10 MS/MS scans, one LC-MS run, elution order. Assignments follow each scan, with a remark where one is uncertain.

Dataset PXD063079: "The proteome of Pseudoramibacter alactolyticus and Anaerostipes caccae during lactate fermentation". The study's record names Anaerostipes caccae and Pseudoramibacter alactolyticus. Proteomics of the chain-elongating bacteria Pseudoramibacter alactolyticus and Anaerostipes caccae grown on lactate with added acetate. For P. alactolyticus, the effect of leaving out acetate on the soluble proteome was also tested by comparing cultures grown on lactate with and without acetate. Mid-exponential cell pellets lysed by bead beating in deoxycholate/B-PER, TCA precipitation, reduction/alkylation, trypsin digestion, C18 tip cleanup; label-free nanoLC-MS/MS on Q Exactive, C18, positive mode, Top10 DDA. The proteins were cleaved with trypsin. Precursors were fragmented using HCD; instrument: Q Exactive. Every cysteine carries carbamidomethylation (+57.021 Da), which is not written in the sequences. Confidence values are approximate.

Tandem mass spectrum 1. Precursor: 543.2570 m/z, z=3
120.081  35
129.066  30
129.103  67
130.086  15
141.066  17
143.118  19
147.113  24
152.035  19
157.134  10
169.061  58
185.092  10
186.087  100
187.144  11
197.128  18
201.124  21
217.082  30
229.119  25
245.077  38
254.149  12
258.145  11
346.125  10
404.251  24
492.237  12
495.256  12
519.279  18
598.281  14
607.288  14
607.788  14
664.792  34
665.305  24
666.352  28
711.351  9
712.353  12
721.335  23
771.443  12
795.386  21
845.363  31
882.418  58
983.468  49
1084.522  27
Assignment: GQLDETTSEFDKEK with an M+1 precursor - 0.99
Explained intensity: 76% | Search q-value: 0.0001 | Observed mass: 1626.749 Da (M+1 peak)
Ions assigned: y1 = 147.11, y3 = 404.25, y4 = 519.28, y5 = 666.35, y6 = 795.39, y7 = 882.42, y8 = 983.47, y8^2+ = 492.24, y9 = 1084.52, y10^2+ = 607.29, y11^2+ = 664.79, y12^2+ = 721.34, b2 = 186.09, y1-H2O = 129.10, y1-NH3 = 130.09, y2-H2O = 258.15, y10-H2O^2+ = 598.28, b2-NH3 = 169.06, internal LD-CO = 201.12, internal SE = 217.08, internal LD = 229.12, internal DE = 245.08, internal DET = 346.13, imm F = 120.08, y10^2+ M+1 = 607.79

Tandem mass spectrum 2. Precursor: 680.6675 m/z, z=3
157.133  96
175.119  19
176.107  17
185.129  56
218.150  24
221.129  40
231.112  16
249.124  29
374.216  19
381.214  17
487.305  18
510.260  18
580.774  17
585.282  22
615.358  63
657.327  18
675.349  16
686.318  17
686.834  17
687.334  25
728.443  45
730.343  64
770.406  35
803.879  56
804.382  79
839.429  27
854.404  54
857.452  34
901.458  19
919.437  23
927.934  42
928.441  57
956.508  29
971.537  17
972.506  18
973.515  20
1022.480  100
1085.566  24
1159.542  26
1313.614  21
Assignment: ALFTFSGGVHPDDGKEYAK with an M+1 precursor - 0.99
Explained intensity: 60% | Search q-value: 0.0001 | Observed mass: 2038.981 Da (M+1 peak)
Ions assigned: y2 = 218.15, y3 = 381.21, y4 = 510.26, y9 = 1022.48, y10 = 1159.54, y13^2+ = 686.83, y14^2+ = 730.34, y15^2+ = 803.88, y16^2+ = 854.40, y17^2+ = 927.93, b2 = 185.13, a2 = 157.13, internal FT-CO = 221.13, internal FT-H2O = 231.11, internal FT = 249.12, y13^2+ M+1 = 687.33, y15^2+ M+1 = 804.38, y17^2+ M+1 = 928.44

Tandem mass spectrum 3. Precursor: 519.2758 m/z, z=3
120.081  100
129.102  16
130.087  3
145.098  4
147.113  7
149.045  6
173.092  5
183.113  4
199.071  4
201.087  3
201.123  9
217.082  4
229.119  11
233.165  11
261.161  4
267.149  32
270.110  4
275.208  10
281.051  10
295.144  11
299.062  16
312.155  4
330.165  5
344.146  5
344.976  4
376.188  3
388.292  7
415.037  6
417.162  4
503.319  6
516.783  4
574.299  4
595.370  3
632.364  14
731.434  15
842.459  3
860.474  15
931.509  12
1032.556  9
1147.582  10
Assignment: FFLDTAEVEDIKK with an M+1 precursor - 0.99
Explained intensity: 87% | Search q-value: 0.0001 | Observed mass: 1554.806 Da (M+1 peak)
Ions assigned: y1 = 147.11, y2 = 275.21, y3 = 388.29, y4 = 503.32, y5 = 632.36, y6 = 731.43, y7 = 860.47, y8 = 931.51, y9 = 1032.56, y9^2+ = 516.78, y10 = 1147.58, y10^2+ = 574.30, b2 = 295.14, y1-H2O = 129.10, y1-NH3 = 130.09, y7-H2O = 842.46, a2 = 267.15, internal TA-CO = 145.10, internal TA = 173.09, internal DT-H2O = 199.07, internal AE = 201.09, internal LD-CO = 201.12, internal DT = 217.08, internal LD = 229.12, internal FL-CO = 233.17, internal FL = 261.16, internal LDT-H2O = 312.16, internal LDT = 330.17, internal VED = 344.15, internal FLD = 376.19, internal DTAE = 417.16, imm F = 120.08

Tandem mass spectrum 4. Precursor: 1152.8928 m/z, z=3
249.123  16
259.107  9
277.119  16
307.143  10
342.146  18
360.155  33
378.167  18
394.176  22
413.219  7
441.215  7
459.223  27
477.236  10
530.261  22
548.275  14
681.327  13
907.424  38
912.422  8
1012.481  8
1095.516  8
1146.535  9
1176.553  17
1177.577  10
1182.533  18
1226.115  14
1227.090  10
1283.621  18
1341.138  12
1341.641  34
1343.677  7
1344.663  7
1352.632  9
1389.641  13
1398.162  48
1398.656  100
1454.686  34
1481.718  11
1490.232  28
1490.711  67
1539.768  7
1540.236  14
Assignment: EFTVAINDDVTNLSLERGEAVSSTPESTVSCK with an M+1 precursor - 0.95
Explained intensity: 81% | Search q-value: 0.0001 | Observed mass: 3455.657 Da (M+1 peak)
Ions assigned: y2 = 307.14, y3 = 394.18, y6 = 681.33, y8 = 907.42, y10 = 1095.52, y11 = 1182.53, y13 = 1352.63, y17^2+ = 912.42, y19^2+ = 1012.48, y22^2+ = 1176.55, y23^2+ = 1226.12, y24^2+ = 1283.62, y25^2+ = 1341.14, y26^2+ = 1398.16, y27^2+ = 1454.69, y28^2+ = 1490.23, y29^2+ = 1539.77, b2 = 277.12, b3 = 378.17, b4 = 477.24, b5 = 548.28, y26-NH3^2+ = 1389.64, y28-NH3^2+ = 1481.72, b2-H2O = 259.11, b3-H2O = 360.16, b4-H2O = 459.22, b5-H2O = 530.26, a2 = 249.12, prec-H2O^3+ = 1146.54, y25^2+ M+1 = 1341.64, y26^2+ M+1 = 1398.66

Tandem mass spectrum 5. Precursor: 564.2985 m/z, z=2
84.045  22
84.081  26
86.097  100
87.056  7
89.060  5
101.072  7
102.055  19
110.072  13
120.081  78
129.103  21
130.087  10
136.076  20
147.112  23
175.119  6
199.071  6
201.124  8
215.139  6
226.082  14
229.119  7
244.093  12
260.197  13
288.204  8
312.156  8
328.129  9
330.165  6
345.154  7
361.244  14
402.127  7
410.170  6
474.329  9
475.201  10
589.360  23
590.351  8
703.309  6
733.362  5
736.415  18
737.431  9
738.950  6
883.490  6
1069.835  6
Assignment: ENFFDITLK with an M+1 precursor - 0.99
Explained intensity: 77% | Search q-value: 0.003 | Observed mass: 1126.582 Da (M+1 peak)
Ions assigned: y1 = 147.11, y2 = 260.20, y3 = 361.24, y4 = 474.33, y5 = 589.36, y6 = 736.42, y7 = 883.49, b2 = 244.09, y1-H2O = 129.10, y1-NH3 = 130.09, b2-H2O = 226.08, a1 = 102.06, internal DI-CO = 201.12, internal IT = 215.14, internal DI = 229.12, internal DIT-H2O = 312.16, internal DIT = 330.17, internal FFD = 410.17, imm E-H2O = 84.05, imm K-NH3 = 84.08, imm L/I = 86.10, imm N = 87.06, imm F = 120.08

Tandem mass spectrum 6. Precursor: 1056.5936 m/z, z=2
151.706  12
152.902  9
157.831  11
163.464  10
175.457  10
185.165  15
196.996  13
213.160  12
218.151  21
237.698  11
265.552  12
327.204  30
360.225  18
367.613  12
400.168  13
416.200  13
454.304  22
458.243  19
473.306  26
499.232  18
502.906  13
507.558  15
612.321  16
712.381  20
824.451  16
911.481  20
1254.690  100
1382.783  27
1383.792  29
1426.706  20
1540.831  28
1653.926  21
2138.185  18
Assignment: VINMATVKPLDDELVIAAAK with an M+1 precursor - 0.90
Explained intensity: 58% | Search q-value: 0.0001 | Observed mass: 2111.173 Da (M+1 peak)
Ions assigned: y2 = 218.15, y4 = 360.23, y5 = 473.31, y12 = 1254.69, y13 = 1382.78, y16 = 1653.93, b2 = 213.16, b3 = 327.20, b4 = 458.24, b13 = 1426.71, b6-H2O = 612.32, b7-NH3 = 712.38, a2 = 185.17, y13 M+1 = 1383.79

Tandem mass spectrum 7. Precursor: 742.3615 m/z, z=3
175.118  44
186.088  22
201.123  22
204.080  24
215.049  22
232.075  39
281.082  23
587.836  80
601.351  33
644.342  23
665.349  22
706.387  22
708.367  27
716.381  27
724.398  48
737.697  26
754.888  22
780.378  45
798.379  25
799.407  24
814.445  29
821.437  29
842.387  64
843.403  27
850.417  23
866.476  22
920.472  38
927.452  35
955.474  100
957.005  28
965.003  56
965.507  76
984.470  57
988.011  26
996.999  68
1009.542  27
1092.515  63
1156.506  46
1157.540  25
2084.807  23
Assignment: ACPLRDEIIGDGFDMVIM[Oxidation]R with an M+1 precursor - 0.50; else ACPLRDEIIGDGFDM[Oxidation]VIMR with an M+1 precursor - 0.45
Observed mass: 2224.063 Da (M+1 peak)
Ions assigned (best match): y1 = 175.12, y5 = 665.35, y6 = 780.38, y7 = 927.45, y8 = 984.47, y10 = 1156.51, y17^2+ = 997.00, b2 = 232.08, b7 = 842.39, b8 = 955.47, y5-CH4SO = 601.35, y6-CH4SO = 716.38, y8-CH4SO = 920.47, y10-CH4SO = 1092.52, y17-CH4SO^2+ = 965.00, y17-H2O^2+ = 988.01, a2 = 204.08, internal PLRDEI = 724.40, y17-CH4SO^2+ M+1 = 965.51

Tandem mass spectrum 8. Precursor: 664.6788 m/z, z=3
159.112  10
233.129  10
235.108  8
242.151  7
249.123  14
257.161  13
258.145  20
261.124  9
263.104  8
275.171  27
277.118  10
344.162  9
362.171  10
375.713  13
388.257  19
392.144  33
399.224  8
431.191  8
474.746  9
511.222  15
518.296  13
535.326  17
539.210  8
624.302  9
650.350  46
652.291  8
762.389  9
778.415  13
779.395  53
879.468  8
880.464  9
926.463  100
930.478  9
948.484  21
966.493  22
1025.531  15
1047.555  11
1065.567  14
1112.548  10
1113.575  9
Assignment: FKIEPYTSVFEDFIQK with an M+1 precursor - 0.99
Explained intensity: 82% | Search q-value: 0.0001 | Observed mass: 1991.015 Da (M+1 peak)
Ions assigned: y2 = 275.17, y3 = 388.26, y4 = 535.33, y5 = 650.35, y6 = 779.40, y7 = 926.46, y8 = 1025.53, b4 = 518.30, b6 = 778.42, b7 = 879.47, b8 = 966.49, b9 = 1065.57, y2-H2O = 257.16, y2-NH3 = 258.15, b8-H2O = 948.48, b8-H2O^2+ = 474.75, b9-H2O = 1047.56, internal PY-CO = 233.13, internal DF-CO = 235.11, internal IQ = 242.15, internal FE-CO = 249.12, internal PY = 261.12, internal DF = 263.10, internal FE = 277.12, internal PYT-H2O = 344.16, internal PYT = 362.17, internal FED = 392.14, b7 M+1 = 880.46

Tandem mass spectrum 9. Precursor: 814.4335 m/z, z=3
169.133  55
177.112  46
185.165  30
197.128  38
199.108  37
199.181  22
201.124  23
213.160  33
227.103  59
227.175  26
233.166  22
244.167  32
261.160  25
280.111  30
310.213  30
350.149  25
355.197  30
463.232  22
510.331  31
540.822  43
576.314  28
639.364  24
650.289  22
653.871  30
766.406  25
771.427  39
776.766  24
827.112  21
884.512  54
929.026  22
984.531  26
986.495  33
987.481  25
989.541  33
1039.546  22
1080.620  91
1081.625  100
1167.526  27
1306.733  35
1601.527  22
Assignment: SPVILESMEFPEPVIDVAIEPK with an M+2 precursor - 0.90
Explained intensity: 26% | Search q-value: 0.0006 | Observed mass: 2440.279 Da (M+2 peak)
Ions assigned: y2 = 244.17, y7 = 771.43, y8 = 884.51, y10^2+ = 540.82, y12 = 1306.73, y12^2+ = 653.87, b5 = 510.33, b9 = 986.50, y3-H2O = 355.20, internal PVI = 310.21

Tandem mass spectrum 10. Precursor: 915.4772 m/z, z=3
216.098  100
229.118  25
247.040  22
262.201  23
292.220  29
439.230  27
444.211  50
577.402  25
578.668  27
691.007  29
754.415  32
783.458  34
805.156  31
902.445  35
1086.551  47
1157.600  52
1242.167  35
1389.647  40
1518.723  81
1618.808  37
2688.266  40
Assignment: TNIDLISLAGQVETMAADFEHLNIK with an M+1 precursor - 0.55
Observed mass: 2743.410 Da (M+1 peak)
Ions assigned: y9 = 1086.55, y10 = 1157.60, y13 = 1518.72, b2 = 216.10, b4 = 444.21, internal ID = 229.12